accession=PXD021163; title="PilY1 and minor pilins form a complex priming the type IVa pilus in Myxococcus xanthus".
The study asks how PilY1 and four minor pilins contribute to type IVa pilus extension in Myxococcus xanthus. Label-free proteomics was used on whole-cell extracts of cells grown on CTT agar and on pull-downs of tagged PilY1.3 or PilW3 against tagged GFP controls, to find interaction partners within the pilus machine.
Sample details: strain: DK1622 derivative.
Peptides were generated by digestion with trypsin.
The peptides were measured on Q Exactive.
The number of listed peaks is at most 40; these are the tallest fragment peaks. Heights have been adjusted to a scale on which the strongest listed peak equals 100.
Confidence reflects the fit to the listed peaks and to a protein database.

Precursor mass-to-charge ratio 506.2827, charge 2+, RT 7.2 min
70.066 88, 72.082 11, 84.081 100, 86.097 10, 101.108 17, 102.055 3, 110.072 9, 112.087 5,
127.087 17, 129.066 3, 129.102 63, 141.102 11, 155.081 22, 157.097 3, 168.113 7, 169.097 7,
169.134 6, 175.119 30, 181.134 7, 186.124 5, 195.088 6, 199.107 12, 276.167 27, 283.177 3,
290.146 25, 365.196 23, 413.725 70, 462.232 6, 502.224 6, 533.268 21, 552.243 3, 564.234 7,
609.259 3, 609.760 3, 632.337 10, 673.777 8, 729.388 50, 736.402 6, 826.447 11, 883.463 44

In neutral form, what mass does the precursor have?
(m/z − 1.00728) × 2 = 1010.551 Da.

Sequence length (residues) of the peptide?
The peptide is 10 residues long.

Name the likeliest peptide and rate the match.
KGPPVAGETR
Confidence: confident
Also possible: none

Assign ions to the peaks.
175.119 (y1), 276.167 (y2), 462.232 (y4), 533.268 (y5), 632.337 (y6), 729.388 (y7), 365.196 (y7 2+), 826.447 (y8), 413.725 (y8 2+), 883.463 (y9), 186.124 (b2), 283.177 (b3), 736.402 (b8), 168.113 (b2-H2O), 169.097 (b2-NH3), 101.108 (a1), 127.087 (int(GP-CO)), 129.066 (int(AG)), 155.081 (int(GP)), 70.066 (Imm-P), 72.082 (Imm-V), 84.081 (Imm-K-NH3), 102.055 (Imm-E), 112.087 (Imm-R-NH3)

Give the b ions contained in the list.
b2, b3 and b8.

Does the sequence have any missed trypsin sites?
Yes; the enzyme missed 1, after K1.

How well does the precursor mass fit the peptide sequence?
theoretical_mz=506.2827; error=0.0 ppm.

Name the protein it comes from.
Dipeptidyl-peptidase (MXAN_2498, Q1D9F6), residues 716 to 725.